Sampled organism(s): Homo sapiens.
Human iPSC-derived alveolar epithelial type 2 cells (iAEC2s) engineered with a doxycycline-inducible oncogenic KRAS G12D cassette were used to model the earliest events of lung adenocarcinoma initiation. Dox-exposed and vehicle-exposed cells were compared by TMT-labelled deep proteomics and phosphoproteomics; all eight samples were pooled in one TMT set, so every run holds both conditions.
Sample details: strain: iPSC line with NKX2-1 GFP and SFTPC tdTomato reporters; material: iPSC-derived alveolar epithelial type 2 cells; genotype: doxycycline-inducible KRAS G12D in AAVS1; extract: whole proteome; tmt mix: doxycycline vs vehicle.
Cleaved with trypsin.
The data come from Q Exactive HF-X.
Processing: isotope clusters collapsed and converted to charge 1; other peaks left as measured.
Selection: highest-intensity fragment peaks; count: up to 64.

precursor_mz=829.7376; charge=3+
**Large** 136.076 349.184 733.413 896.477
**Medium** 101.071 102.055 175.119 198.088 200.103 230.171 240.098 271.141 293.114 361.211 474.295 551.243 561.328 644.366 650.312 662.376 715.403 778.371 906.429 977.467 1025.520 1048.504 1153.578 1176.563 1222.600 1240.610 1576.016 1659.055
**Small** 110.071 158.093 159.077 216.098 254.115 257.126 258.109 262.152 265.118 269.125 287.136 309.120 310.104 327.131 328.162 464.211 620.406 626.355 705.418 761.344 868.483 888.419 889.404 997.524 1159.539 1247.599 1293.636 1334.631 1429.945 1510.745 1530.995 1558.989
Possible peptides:
  (+229.16)-MLSTAYEQSAQAAQQVSDSSR (0.99)
Explained intensity: 90%
Backbone bonds with an ion: 20 of 20
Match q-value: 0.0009
Source protein: Laminin subunit beta-3 (LAMB3, Q13751)
Location: 717-737
Observed mass: 2486.191 Da
Order taken from the database: none
Fragment ions: y1 = 175.119 | y2 = 262.152 | y3 = 349.184 | y4 = 464.211 | y5 = 551.243 | y6 = 650.312 | y7 = 778.371 | y8 = 906.429 | y9 = 977.467 | y10 = 1048.504 | y11 = 1176.563 | y12 = 1247.599 | y13 = 1334.631 | b1 = 361.211 | b2 = 474.295 | b3 = 561.328 | b4 = 662.376 | b5 = 733.413 | b6 = 896.477 | b7 = 1025.520 | b8 = 1153.578 | b9 = 1240.610 | b12 = 1510.745 | y1-NH3 = 158.093 | y7-NH3 = 761.344 | y8-H2O = 888.419 | y8-NH3 = 889.404 | y11-NH3 = 1159.539 | b4-H2O = 644.366 | b5-H2O = 715.403 | b9-H2O = 1222.600 | b10-H2O = 1293.636 | a5 = 705.418 | a6 = 868.483 | a7 = 997.524 | SA internal = 159.077 | QS-H2O internal = 198.088 | AQ internal = 200.103 | QS internal = 216.098 | EQ-H2O internal = 240.098 | QQ internal = 257.126 | EQ internal = 258.109 | YE-CO internal = 265.118 | QSA-H2O internal = 269.125 | AQA internal = 271.141 | QSA internal = 287.136 | YE internal = 293.114 | AQQ internal = 328.162 | Imm-Q = 101.071 | Imm-E = 102.055 | Imm-Y = 136.076 | whole tag = 230.171